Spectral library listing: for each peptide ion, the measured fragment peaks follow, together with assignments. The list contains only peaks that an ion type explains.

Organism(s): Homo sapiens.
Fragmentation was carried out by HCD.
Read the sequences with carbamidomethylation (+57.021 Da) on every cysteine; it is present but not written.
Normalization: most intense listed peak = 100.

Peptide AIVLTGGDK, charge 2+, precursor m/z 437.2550
129.102,8 y1-H2O+
130.086,3 y1-NH3+
147.112,7 y1+
157.133,100 a2+
159.076,2 internal-TG
185.128,40 b2+
185.164,16 internal-IV-CO
213.159,6 internal-IV
215.139,3 internal-LT
216.098,2 internal-TGG
244.129,2 y2-H2O+
262.139,7 y2+
284.196,7 b3+
314.208,1 internal-VLT
319.160,8 y3+
331.124,11 internal-TGGD
336.189,2 y7-H2O++
358.171,1 y4-H2O+
376.182,26 y4+
459.219,4 y5-H2O+
477.229,51 y5+
572.303,6 y6-H2O+
590.313,33 y6+
671.370,4 y7-H2O+
689.381,55 y7+
Estimated probability: 99%